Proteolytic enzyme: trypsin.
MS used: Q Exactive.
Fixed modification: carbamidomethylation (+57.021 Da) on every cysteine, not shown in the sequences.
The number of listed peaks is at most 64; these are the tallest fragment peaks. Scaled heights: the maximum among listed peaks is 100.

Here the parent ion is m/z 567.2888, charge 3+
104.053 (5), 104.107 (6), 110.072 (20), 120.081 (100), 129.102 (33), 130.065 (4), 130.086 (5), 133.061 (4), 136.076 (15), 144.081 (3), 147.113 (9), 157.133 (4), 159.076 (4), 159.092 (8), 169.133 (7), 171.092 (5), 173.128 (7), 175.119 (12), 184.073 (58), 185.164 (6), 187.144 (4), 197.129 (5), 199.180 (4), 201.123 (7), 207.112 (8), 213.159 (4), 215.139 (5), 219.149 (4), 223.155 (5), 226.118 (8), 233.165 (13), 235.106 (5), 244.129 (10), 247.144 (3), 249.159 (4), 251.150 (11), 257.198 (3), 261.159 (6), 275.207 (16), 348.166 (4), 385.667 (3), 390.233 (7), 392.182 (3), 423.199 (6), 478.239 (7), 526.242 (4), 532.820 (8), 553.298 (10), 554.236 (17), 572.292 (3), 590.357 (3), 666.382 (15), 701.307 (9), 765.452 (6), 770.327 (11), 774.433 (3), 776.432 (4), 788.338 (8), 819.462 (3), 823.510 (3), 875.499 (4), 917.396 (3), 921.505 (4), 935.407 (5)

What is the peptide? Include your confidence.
{"HLDGMFSFVLYDKK": 0.99}

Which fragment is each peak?
imm(M) = 104.053 | imm(H) = 110.072 | imm(F) = 120.081 | y1-H2O+ = 129.102 | y1-NH3+ = 130.086 | imm(Y) = 136.076 | y1+ = 147.113 | internal-VL-CO = 185.164 | internal-FS-CO = 207.112 | internal-VL = 213.159 | internal-FV-CO = 219.149 | a2+ = 223.155 | internal-FS = 235.106 | internal-DK = 244.129 | internal-FV = 247.144 | b2+ = 251.150 | y2-H2O+ = 257.198 | y2+ = 275.207 | b3-H2O+ = 348.166 | b7-H2O++ = 385.667 | y3+ = 390.233 | internal-LYD = 392.182 | b4+ = 423.199 | a5+ = 526.242 | y4+ = 553.298 | b5+ = 554.236 | y5+ = 666.382 | b6+ = 701.307 | y6+ = 765.452 | b7-H2O+ = 770.327 | b7+ = 788.338 | b8-H2O+ = 917.396 | b8+ = 935.407

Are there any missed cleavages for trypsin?
Count: 1. Location: after K13.

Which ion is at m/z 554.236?
m/z 554.236 is identified as b5+, representing the first 5 residues (HLDGM), charge 1+.